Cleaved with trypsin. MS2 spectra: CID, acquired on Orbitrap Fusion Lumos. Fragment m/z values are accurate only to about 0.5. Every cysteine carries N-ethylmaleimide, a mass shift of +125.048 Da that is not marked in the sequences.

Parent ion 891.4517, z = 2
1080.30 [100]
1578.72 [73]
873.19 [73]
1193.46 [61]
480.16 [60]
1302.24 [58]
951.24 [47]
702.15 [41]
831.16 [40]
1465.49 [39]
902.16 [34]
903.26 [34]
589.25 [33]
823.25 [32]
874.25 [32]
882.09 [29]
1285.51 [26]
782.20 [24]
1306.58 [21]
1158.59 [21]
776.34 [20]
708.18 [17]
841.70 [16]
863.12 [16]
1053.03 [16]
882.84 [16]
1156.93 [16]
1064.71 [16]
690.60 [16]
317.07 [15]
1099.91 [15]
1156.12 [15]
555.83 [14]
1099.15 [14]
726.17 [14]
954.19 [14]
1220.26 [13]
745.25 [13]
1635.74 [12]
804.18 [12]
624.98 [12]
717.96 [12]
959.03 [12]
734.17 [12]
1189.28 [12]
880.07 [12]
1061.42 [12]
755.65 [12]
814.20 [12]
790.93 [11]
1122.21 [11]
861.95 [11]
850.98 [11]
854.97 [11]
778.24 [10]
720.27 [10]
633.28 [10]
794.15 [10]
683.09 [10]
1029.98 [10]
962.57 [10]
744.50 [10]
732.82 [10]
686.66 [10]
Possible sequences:
1) AFEQLLEQDDIYLGK, probability 99%
Modifications: none
Elemental formula: C81H124N18O27
Monoisotopic mass: 1780.8883 Da
Precursor error: +0.3 ppm
Matched intensity: 53%
Bond coverage: 13 of 14
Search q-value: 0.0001
Measured neutral mass: 1780.889 Da
Order not shown by the fragments: A1-F2
Peak annotations:
317.07 → y3
480.16 → y4
589.25 → b5
702.15 → b6
708.18 → y6
717.96 → y12^2
782.20 → y13^2
814.20 → b7-NH3
823.25 → y7
831.16 → b7
882.09 → prec-H2O^2
951.24 → y8
1080.30 → y9
1189.28 → b10
1193.46 → y10
1285.51 → b11-NH3
1302.24 → b11
1306.58 → y11
1465.49 → b12
1578.72 → b13
1635.74 → b14